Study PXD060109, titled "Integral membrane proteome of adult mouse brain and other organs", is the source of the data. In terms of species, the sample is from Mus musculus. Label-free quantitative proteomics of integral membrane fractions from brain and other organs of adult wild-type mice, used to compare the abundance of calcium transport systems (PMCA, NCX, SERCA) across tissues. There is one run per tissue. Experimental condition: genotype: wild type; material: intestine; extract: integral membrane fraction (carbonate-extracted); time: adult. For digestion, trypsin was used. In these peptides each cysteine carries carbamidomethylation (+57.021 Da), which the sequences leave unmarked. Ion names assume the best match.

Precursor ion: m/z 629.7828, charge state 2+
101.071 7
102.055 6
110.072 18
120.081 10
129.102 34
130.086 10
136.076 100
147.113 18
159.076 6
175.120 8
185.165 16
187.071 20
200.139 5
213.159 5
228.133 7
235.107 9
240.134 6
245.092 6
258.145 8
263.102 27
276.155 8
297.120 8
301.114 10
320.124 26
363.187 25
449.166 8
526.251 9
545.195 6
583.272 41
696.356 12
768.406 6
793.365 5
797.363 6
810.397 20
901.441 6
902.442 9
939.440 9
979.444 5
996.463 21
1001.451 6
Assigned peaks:
| m/z | ion |
|---|---|
| 147.113 | y1 |
| 276.155 | y2 |
| 363.187 | y3 |
| 526.251 | y4 |
| 583.272 | y5 |
| 696.356 | y6 |
| 810.397 | y7 |
| 939.440 | y8 |
| 996.463 | y9 |
| 263.102 | b2 |
| 320.124 | b3 |
| 449.166 | b4 |
| 129.102 | y1-H2O |
| 130.086 | y1-NH3 |
| 258.145 | y2-H2O |
| 793.365 | y7-NH3 |
| 979.444 | y9-NH3 |
| 245.092 | b2-H2O |
| 545.195 | b5-H2O |
| 235.107 | a2 |
| 159.076 | internal GE-CO |
| 187.071 | internal GE |
| 200.139 | internal NI-CO |
| 228.133 | internal NI |
| 301.114 | internal GEN |
| 102.055 | immonium E |
| 136.076 | immonium Y |
Sequence: (fo)-AYGENIGYSEK
Assignment confidence: probable
Modified residues: formylation on the N-terminus
Formula: C55H79N13O21
Mass error: -0.2 ppm
Backbone bonds with an ion: 9 of 10
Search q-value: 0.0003
Species: Mus musculus
Neutral mass: 1257.551 Da
Order not fixed by the main ion series: A1-Y2